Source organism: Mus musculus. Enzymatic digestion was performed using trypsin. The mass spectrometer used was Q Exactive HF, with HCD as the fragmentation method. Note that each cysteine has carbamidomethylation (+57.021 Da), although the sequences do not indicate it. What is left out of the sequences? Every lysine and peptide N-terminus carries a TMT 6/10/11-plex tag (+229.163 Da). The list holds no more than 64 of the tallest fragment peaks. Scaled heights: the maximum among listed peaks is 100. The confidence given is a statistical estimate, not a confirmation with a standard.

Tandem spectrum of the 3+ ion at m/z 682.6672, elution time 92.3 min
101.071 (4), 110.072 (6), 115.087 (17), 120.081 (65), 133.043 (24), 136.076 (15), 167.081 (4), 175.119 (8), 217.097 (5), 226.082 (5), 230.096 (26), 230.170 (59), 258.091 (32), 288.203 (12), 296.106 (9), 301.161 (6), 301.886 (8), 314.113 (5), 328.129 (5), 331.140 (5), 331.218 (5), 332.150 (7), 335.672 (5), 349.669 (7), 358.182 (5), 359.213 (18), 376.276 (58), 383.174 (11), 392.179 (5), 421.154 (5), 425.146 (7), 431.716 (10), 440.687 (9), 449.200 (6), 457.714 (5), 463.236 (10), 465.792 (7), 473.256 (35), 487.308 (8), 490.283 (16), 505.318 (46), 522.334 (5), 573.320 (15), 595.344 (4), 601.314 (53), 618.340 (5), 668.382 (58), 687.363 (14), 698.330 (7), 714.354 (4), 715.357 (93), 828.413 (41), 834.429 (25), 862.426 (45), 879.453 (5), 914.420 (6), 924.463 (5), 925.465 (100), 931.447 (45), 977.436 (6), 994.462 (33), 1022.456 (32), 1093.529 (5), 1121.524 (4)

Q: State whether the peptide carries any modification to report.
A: Modifications to report: none.

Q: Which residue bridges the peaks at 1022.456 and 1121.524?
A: The gap amounts to 99.068; the matching residue is valine (V) at residue mass 99.068.

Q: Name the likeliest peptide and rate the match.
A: ENQNFCVPCYEK
Probability correct: 0.99
Competing matches: none close

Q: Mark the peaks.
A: 376.276 y1 | 505.318 y2 | 668.382 y3 | 828.413 y4 | 925.465 y5 | 463.236 y5(2+) | 359.213 b1 | 473.256 b2 | 601.314 b3 | 715.357 b4 | 862.426 b5 | 1022.456 b6 | 1121.524 b7 | 487.308 y2-H2O | 698.330 b4-NH3 | 331.218 a1 | 573.320 a3 | 687.363 a4 | 834.429 a5 | 994.462 a6 | 1093.529 a7 | 230.096 internal PC-CO | 258.091 internal PC | 421.154 internal PCY | 101.071 immonium Q | 120.081 immonium F | 133.043 immonium C(cam) | 136.076 immonium Y | 230.170 intact tag

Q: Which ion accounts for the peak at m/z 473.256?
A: The ion b2 accounts for m/z 473.256: the first 2 residues (EN), charge 1+.